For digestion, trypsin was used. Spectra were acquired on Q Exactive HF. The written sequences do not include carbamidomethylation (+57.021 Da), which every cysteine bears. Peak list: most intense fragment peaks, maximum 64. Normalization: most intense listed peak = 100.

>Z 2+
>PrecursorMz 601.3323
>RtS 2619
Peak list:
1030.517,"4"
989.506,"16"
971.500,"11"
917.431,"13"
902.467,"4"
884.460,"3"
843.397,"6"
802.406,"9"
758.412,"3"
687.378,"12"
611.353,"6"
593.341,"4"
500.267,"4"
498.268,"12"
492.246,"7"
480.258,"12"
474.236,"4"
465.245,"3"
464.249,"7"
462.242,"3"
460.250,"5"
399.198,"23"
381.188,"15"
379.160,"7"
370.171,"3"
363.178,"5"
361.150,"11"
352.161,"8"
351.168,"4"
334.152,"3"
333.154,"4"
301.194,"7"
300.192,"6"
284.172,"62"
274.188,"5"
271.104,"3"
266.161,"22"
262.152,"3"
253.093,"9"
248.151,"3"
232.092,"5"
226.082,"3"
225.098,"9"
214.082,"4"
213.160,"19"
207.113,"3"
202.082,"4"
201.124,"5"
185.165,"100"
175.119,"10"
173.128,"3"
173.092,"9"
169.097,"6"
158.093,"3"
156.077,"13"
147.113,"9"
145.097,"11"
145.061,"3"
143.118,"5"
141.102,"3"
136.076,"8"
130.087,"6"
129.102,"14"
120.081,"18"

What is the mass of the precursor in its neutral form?
The value is 1200.650 Da, the product of (m/z − 1.00728) and 2.

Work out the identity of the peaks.
- 147.113: y1 +K
- 284.172: y2 +H
- 399.198: y3 +N[Deamidated]
- 498.268: y4 +V
- 611.353: y5 +I
- 902.467: y8 +GSF
- 989.506: y9 +S
- 213.160: b2 +VI
- 300.192: b3 +S
- 129.102: y1-H2O
- 130.087: y1-NH3
- 266.161: y2-H2O
- 381.188: y3-H2O
- 480.258: y4-H2O
- 884.460: y8-H2O
- 971.500: y9-H2O
- 185.165: a2
- 145.061: int(SG)
- 173.128: int(IS-CO)
- 201.124: int(IS)
- 214.082: int(SGS-H2O)
- 225.098: int(N[Deamidated]H-CO)
- 232.092: int(SGS)
- 253.093: int(N[Deamidated]H)
- 352.161: int(VN[Deamidated]H)
- 379.160: int(SGSF)
- 465.245: int(IVN[Deamidated]H)
- 120.081: Imm-F

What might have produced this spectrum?
#1 VISGSFIVN[Deamidated]HK, probability 99%

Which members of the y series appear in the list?
y1, y2, y3, y4, y5, y8 and y9.

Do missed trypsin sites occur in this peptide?
No missed cleavages.

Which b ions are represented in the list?
b2 and b3.